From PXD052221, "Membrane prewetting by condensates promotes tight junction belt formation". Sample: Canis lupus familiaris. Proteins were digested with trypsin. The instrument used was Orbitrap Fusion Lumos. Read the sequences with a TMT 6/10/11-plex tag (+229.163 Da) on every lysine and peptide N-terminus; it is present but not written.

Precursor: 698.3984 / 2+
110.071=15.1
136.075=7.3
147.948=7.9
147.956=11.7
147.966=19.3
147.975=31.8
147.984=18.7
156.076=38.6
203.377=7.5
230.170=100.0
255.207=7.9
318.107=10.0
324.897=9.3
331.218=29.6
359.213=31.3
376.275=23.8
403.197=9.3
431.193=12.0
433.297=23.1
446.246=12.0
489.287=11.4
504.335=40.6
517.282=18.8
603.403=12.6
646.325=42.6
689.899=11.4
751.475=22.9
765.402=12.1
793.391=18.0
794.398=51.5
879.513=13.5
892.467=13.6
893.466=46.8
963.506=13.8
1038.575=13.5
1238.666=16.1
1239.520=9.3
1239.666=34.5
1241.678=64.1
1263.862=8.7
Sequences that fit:
- ESAEFVAGK	99%
Modified residues: only the fixed ones; Monoisotopic mass: 1394.7811 Da; Backbone bonds with an ion: 8 of 8
Fragment matches: 230.17 intact tag | 331.22 a1 | 359.21 b1 | 376.28 y1 | 433.30 y2 | 446.25 b2 | 489.29 a3 | 504.34 y3 | 517.28 b3 | 603.40 y4 | 646.33 b4 | 765.40 a5 | 793.39 b5 | 879.51 y6 | 892.47 b6 | 963.51 b7